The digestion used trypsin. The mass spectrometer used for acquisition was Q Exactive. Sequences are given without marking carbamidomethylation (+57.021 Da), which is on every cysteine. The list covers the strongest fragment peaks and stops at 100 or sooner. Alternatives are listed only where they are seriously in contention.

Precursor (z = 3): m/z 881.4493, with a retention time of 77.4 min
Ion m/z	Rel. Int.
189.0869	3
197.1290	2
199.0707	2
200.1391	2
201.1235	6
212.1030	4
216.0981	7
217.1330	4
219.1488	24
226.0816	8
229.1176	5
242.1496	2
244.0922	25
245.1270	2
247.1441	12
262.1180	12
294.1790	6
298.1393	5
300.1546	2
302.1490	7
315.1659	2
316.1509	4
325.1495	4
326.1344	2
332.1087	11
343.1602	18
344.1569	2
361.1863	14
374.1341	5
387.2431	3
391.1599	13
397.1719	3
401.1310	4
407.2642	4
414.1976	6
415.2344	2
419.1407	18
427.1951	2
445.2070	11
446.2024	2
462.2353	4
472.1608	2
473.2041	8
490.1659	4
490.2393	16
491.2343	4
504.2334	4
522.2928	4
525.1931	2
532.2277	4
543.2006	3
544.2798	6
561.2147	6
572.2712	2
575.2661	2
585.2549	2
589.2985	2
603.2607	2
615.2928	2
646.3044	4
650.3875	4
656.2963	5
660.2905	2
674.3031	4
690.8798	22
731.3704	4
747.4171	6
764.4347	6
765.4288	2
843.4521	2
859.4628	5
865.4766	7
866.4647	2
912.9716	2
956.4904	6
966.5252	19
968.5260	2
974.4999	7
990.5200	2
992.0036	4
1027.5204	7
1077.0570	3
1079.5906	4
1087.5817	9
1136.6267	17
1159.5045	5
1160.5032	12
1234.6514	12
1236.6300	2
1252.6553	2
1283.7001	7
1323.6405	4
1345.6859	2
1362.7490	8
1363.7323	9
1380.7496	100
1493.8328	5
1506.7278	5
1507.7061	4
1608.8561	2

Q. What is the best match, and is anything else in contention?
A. VFNEVAASTDDIPFGITTNKDLFK
Probability correct: 0.99

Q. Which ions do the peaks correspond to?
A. {"189.0869": "int ST", "201.1235": "int EV-CO", "216.0981": "int TN", "217.1330": "int PF-CO", "219.1488": "a(2)", "226.0816": "int NE-H2O", "229.1176": "int EV", "242.1496": "int VAA", "244.0922": "int NE", "245.1270": "int PF", "247.1441": "b(2)", "262.1180": "int FN", "294.1790": "y(2)", "300.1546": "int EVA", "302.1490": "int PFG", "325.1495": "int NEV-H2O", "332.1087": "int TDD", "343.1602": "int NEV", "344.1569": "b(3)-NH3", "361.1863": "b(3)", "391.1599": "int FNE", "407.2642": "y(3)", "414.1976": "int NEVA", "415.2344": "int IPFG", "419.1407": "int STDD", "473.2041": "b(4)-NH3", "522.2928": "y(4)", "572.2712": "b(5)-NH3", "589.2985": "b(5)", "650.3875": "y(5)", "690.8798": "y(12) 2+", "731.3704": "b(7)", "747.4171": "y(13) 2+", "764.4347": "y(6)", "865.4766": "y(7)", "912.9716": "y(16) 2+", "956.4904": "y(17) 2+", "966.5252": "y(8)", "992.0036": "y(18) 2+", "1027.5204": "y(19) 2+", "1077.0570": "y(20) 2+", "1136.6267": "y(10)", "1283.7001": "y(11)", "1362.7490": "y(12)-H2O", "1363.7323": "y(12)-NH3", "1380.7496": "y(12)", "1493.8328": "y(13)", "1506.7278": "b(14)", "1608.8561": "y(14)"}

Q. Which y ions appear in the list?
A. y2, y3, y4, y5, y6, y7, y8, y10, y11, y12, y13, y14, y16, y17, y18, y19 and y20.

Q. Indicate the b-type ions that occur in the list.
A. b2, b3, b5, b7 and b14.

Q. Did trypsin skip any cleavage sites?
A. No cut occurred after K20, so the count is 1.